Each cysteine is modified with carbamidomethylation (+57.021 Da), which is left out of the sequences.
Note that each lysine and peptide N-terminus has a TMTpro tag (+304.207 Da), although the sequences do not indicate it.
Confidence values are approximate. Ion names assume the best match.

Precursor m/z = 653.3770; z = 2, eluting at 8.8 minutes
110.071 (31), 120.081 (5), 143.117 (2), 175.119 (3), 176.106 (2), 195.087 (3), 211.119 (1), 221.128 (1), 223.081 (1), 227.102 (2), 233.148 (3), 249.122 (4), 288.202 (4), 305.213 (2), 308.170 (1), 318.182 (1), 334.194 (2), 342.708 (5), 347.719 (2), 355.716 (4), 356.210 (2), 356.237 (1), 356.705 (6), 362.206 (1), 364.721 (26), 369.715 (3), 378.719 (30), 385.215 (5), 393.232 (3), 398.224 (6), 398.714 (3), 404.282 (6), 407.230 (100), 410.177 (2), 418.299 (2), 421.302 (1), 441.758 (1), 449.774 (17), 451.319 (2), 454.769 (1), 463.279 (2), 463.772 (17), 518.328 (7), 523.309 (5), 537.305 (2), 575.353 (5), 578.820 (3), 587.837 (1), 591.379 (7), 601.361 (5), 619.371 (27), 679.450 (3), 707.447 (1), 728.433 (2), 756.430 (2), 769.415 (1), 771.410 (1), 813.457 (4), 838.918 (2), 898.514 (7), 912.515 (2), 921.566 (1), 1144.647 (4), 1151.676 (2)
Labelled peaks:
110.07,imm H
120.08,imm F
195.09,internal-HG
221.13,internal-FT-CO
233.15,y2
249.12,internal-FT
305.21,intact tag
308.17,internal-HGI
318.18,internal-GIF
362.21,y3-H2O
369.72,b4-H2O^2
378.72,b4^2
398.22,b5-H2O^2
398.71,b5-NH3^2
404.28,b1
407.23,b5^2
410.18,internal-NTHG
454.77,b6-H2O^2
463.77,b6^2
518.33,b2
537.31,b7^2
578.82,b8-H2O^2
591.38,a3
601.36,b3-H2O
619.37,b3
728.43,a4
756.43,b4
813.46,b5
Peptide call: VNTHGIFTI - 99%
Mods: only the fixed ones; Chemical formula: C54[13C]7H97N13[15N]2O16; Bond coverage: 7 of 8; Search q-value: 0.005; Protein: Heat shock protein 105 kDa (HSPH1, Q92598); Protein positions: 484-492; Taxon: Homo sapiens; Measured neutral mass: 1304.739 Da; Stretches of unproven order: T8-I9

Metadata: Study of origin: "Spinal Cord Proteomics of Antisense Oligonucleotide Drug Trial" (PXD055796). Organism(s): Homo sapiens. Sample conditions: run type: fraction series; material: spinal cord tissue; extract: high-pH reversed-phase peptide fraction; fraction: 05. Digested with trypsin. Data were collected with HCD fragmentation on Orbitrap Astral.